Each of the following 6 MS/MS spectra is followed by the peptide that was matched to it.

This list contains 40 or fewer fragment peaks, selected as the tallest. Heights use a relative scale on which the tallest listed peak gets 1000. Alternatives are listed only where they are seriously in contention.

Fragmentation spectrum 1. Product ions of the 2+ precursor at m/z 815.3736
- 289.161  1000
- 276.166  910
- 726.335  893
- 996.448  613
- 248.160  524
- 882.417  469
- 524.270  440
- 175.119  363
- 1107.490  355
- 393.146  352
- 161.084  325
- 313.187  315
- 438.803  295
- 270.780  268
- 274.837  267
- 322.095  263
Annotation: 248.160: y2 | 524.270: y4 | 726.335: y6 | 882.417: y8 | 996.448: y9 | 393.146: b4 | 1107.490: y10-NH3
Top candidate: TGSM(+15.99)LQNGVSDFETK (confidence 0.90)

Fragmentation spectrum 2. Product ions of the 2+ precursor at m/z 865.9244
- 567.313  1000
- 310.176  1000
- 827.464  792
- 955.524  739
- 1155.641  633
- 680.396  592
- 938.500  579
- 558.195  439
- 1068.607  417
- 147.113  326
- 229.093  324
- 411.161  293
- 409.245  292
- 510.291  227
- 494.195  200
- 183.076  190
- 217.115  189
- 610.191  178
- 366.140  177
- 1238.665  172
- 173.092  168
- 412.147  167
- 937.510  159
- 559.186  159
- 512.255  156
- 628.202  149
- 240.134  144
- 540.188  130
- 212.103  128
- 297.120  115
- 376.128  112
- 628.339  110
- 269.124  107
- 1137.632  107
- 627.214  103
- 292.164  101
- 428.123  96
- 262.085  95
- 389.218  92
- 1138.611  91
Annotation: 147.113: y1 | 310.176: y2 | 409.245: y3 | 510.291: y4 | 567.313: y5 | 680.396: y6 | 827.464: y7 | 955.524: y8 | 1068.607: y9 | 1155.641: y10 | 292.164: y2-H2O | 937.510: y8-H2O | 938.500: y8-NH3 | 1137.632: y10-H2O | 1138.611: y10-NH3 | 183.076: b2-H2O | 297.120: b4-H2O | 411.161: b5-H2O | 412.147: b5-NH3 | 558.195: b6-H2O | 559.186: b6-NH3 | 173.092: a2 | 229.093: internal-GGN | 262.085: internal-NM(+15.99) | 376.128: internal-GGNM(+15.99) | 389.218: internal-IQF
Top candidate: EAGGNM(+15.99)SIQFLGTVYK (confidence 0.99)

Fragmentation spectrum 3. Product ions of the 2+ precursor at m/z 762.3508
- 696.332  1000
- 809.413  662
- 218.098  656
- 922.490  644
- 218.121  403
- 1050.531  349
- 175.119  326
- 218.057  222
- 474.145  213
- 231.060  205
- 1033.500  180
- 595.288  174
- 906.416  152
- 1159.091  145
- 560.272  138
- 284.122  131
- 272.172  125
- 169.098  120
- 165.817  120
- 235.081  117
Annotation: 175.119: y1 | 595.288: y4 | 696.332: y5 | 809.413: y6 | 922.490: y7 | 231.060: b2 | 474.145: b4
Top candidate: DDNEQLITQYER (confidence 0.99)

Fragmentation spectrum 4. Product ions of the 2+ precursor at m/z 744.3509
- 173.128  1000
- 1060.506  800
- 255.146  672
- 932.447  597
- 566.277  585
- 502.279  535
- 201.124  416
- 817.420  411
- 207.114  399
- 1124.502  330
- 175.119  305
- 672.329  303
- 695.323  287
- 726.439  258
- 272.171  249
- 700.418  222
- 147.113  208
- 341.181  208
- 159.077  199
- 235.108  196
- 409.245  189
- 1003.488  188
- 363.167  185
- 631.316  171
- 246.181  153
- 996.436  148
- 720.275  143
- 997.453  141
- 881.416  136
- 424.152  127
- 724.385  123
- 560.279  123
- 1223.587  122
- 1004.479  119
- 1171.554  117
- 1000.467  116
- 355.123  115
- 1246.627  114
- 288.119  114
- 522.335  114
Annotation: 147.113: y1 | 246.181: y2 | 409.245: y3 | 522.335: y4 | 724.385: y6 | 1000.467: y8 | 201.124: b2 | 1223.587: y11-CH4SO | 341.181: b4-H2O | 173.128: a2 | 288.119: internal-TGE
Top candidate: SITGEEM(+15.99)SDIYVK (confidence 0.99)

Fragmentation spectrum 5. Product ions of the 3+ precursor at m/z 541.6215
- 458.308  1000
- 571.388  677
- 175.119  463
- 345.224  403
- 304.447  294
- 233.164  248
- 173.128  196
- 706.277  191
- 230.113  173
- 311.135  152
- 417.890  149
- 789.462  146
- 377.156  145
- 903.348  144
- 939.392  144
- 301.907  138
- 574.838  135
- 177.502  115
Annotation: 175.119: y1 | 345.224: y3 | 458.308: y4 | 571.388: y5 | 377.156: b4-H2O | 706.277: b7-H2O | 230.113: a3
Top candidate: EAGHEAEAGSLLLAVR (confidence 0.90)

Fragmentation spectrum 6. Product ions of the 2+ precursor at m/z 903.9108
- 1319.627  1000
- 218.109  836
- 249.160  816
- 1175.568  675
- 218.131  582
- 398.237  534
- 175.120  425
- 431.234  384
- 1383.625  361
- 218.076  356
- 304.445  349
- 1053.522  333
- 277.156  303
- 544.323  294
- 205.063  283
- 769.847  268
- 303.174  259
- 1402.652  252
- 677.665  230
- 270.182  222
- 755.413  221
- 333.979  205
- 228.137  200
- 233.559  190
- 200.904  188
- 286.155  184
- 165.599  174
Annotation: 175.120: y1 | 303.174: y2 | 431.234: y3 | 544.323: y4 | 1053.522: y8 | 1383.625: y12 | 277.156: b2 | 286.155: y2-NH3 | 249.160: a2
Top candidate: YIM(+15.99)GSGESFM(+15.99)QLQQR (confidence 0.99)

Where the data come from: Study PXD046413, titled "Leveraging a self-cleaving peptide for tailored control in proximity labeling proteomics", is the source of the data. Sample organism: Homo sapiens. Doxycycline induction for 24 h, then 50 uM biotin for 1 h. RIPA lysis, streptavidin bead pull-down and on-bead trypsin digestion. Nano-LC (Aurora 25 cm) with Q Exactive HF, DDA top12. The sample was digested using trypsin. MS used: Q Exactive HF. Fragments with a clear isotope pattern were recalculated as singly charged ions.